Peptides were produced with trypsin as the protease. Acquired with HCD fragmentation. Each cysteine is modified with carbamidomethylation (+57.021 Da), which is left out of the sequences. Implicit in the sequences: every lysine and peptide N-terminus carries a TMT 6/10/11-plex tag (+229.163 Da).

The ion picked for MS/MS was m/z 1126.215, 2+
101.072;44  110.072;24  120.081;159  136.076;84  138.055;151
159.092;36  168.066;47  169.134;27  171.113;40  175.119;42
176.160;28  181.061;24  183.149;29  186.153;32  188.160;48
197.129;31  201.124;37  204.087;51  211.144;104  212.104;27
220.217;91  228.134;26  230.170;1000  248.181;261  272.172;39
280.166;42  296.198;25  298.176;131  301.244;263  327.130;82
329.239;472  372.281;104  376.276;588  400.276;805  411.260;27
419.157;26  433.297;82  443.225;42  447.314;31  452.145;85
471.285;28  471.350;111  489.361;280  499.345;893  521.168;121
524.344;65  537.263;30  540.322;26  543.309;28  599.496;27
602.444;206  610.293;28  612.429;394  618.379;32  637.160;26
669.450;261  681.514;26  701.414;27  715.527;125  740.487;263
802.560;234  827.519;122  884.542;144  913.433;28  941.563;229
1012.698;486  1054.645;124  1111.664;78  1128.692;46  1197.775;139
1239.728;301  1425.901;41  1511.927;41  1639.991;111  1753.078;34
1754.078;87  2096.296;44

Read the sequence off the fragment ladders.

For the precursor at m/z 1126.215 in charge state 2+, the neutral mass is 2250.415 Da.

y ladder (C-terminus first), start = water + proton (19.018):
y1 376.276: +357.258 = K(+229.16)
y2 489.361: +113.085 = L/I
y3 602.444: +113.083 = L/I
y4 715.527: +113.083 = L/I
y5 802.560: +87.033 = S
y7 1012.698: +210.138 = maybe L/I + P; order not shown
y9 1197.775: +185.077 = maybe A + N, or G + Q; order not shown
y(n) 1511.927: +314.152 = maybe Q + W; order not shown
y(n) 1639.991: +128.064 = maybe Q, or A + G; order not shown
y(n) 1753.078: +113.087 = L/I
MH+ minus the last y ion: 498.34 = maybe L/I + R, after taking off the terminal +229.16; order not shown

Beginning at a proton (1.007), read the b ions from the N-terminus:
b1 329.239: +328.232 = V with the terminal +229.16
b2 400.276: +71.037 = A
b3 499.345: +99.069 = V
b4 612.429: +113.084 = L/I
b5 669.450: +57.021 = G
b6 740.487: +71.037 = A
b7 827.519: +87.032 = S
b8 884.542: +57.023 = G
b9 941.563: +57.021 = G
b10 1054.645: +113.082 = L/I
b11 1111.664: +57.019 = G
b12 1239.728: +128.064 = Q

Putting the steps together: VAVLGASGGLGQ<210.138>SLLLK. This is not a full sequence. Leu and Ile weigh the same, so both are written L.

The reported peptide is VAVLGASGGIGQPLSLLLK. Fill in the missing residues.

PL weighs 210.137, for the gap of 210.138.
Calculated mass 2250.408 Da; observed 2250.415 Da.

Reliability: 99%
Peaks accounted for: imm(Q) 101.072, internal-AV 171.113, internal-PL-CO 183.149, internal-LS 201.124, internal-PL 211.144, internal-GGI 228.134, whole tag 230.170, internal-PLS-H2O 280.166, internal-PLS 298.176, a1 301.244, b1 329.239, a2 372.281, y1 376.276, b2 400.276, internal-PLSL 411.260, a3 471.350, y2 489.361, b3 499.345, internal-PLSLL 524.344, y3 602.444, b4 612.429, b5 669.450, y4 715.527, b6 740.487, y5 802.560, b7 827.519, b8 884.542, b9 941.563, y7 1012.698, b10 1054.645, b11 1111.664, y9 1197.775, b12 1239.728, y13 1511.927, y15 1639.991, y16 1753.078